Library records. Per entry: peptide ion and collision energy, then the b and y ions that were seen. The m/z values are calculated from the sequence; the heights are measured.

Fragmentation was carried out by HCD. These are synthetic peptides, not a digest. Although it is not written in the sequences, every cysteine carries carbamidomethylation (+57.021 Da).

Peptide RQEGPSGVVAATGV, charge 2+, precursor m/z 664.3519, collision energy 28
(118.086,7) y1
(175.108,24) y2
(276.155,52) y3
(285.167,3) b2
(347.193,14) y4
(356.672,3) b7²⁺
(406.206,37) b8²⁺
(414.210,10) b3
(418.230,10) y5
(455.741,93) b9²⁺
(471.231,4) b4
(491.259,100) b10²⁺
(517.298,5) y6
(526.778,30) b11²⁺
(577.302,23) b12²⁺
(605.812,3) b13²⁺
(712.337,13) b7
(811.406,75) b8
(910.474,72) b9
(981.511,59) b10
(1052.548,65) b11
(1153.596,10) b12
(1210.617,5) b13

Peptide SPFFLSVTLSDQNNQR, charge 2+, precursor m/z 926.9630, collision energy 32
(175.119,5) y1
(185.092,17) b2
(303.178,4) y2
(332.160,47) b3
(417.220,3) y3
(479.229,34) b4
(531.263,4) y4
(538.260,1) y9²⁺
(592.313,19) b5
(631.310,1) y11²⁺
(659.322,39) y5
(679.345,6) b6
(761.386,1) y13²⁺
(774.349,14) y6
(778.413,2) b7
(861.381,39) y7
(879.461,1) b8
(974.465,33) y8
(1075.513,89) y9
(1174.581,39) y10
(1261.613,100) y11
(1374.697,44) y12
(1521.766,18) y13
(1668.834,7) y14

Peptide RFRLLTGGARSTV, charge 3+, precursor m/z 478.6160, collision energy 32
(118.086,38) y1
(230.643,40) b3²⁺
(287.185,6) b4²⁺
(304.177,4) b2
(324.177,4) y7²⁺
(343.727,10) b5²⁺
(374.701,10) y8²⁺
(422.761,4) b7²⁺
(451.272,17) b8²⁺
(486.791,31) b9²⁺
(533.304,10) y5
(565.836,8) y11²⁺
(590.326,27) y6
(639.370,36) y12²⁺
(647.347,100) y7
(748.395,75) y8
(861.479,12) y9
(974.563,11) y10

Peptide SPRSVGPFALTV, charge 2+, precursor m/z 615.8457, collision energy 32
(118.086,5) y1
(185.092,1) b2
(219.134,56) y2
(292.661,1) b6²⁺
(332.218,2) y3
(341.188,17) b7²⁺
(341.193,17) b3
(414.722,30) b8²⁺
(428.225,3) b4
(450.240,47) b9²⁺
(506.782,8) b10²⁺
(527.294,8) b5
(557.306,15) b11²⁺
(584.315,14) b6
(647.376,1) y6
(681.368,1) b7
(828.436,31) b8
(899.473,100) b9
(1012.557,47) b10
(1113.605,2) b11

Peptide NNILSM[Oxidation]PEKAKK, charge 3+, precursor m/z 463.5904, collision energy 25
(147.113,4) y1
(229.093,35) b2
(237.674,1) y4²⁺
(275.208,1) y2
(342.177,15) b3
(346.245,1) y3
(350.721,2) y6²⁺
(424.239,5) y7²⁺
(455.261,1) b4
(467.755,52) y8²⁺
(474.340,1) y4
(524.297,100) y9²⁺
(542.293,1) b5
(580.839,49) y10²⁺
(603.382,1) y5
(621.829,1) b11²⁺
(637.860,6) y11²⁺
(689.329,1) b6
(700.435,7) y6
(847.471,1) y7
(934.503,1) y8
(1047.587,1) y9

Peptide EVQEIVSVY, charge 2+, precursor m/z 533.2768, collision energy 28
(182.081,100) y1
(229.118,4) b2
(281.150,11) y2
(357.177,5) b3
(368.182,2) y3
(467.250,2) y4
(486.219,14) b4
(599.304,19) b5
(698.372,10) b6
(785.404,10) b7
(884.472,11) b8

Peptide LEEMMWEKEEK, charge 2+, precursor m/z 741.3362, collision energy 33
(147.113,24) y1
(243.134,100) b2
(276.155,16) y2
(372.177,69) b3
(405.198,16) y3
(490.231,5) y7²⁺
(503.217,15) b4
(533.293,38) y4
(555.752,8) y8²⁺
(620.273,24) y9²⁺
(634.258,4) b5
(662.336,31) y5
(684.794,24) y10²⁺
(820.337,4) b6
(848.415,63) y6
(949.379,6) b7
(979.455,52) y7
(1110.496,40) y8
(1206.517,10) b9
(1239.538,49) y9
(1335.560,5) b10
(1368.581,13) y10

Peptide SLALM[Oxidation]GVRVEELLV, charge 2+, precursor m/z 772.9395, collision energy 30
(118.086,5) y1
(201.123,33) b2
(231.170,46) y2
(272.160,45) b3
(385.245,12) b4
(422.739,6) b8²⁺
(532.280,8) b5
(536.795,30) b10²⁺
(601.316,100) b11²⁺
(657.858,16) b12²⁺
(688.370,12) b7
(844.471,14) b8
(857.509,14) y7
(943.539,13) b9
(1013.599,22) y9
(1072.582,19) b10
(1160.634,17) y10
(1201.625,95) b11
(1314.709,77) b12
(1344.755,8) y12
(1427.793,6) b13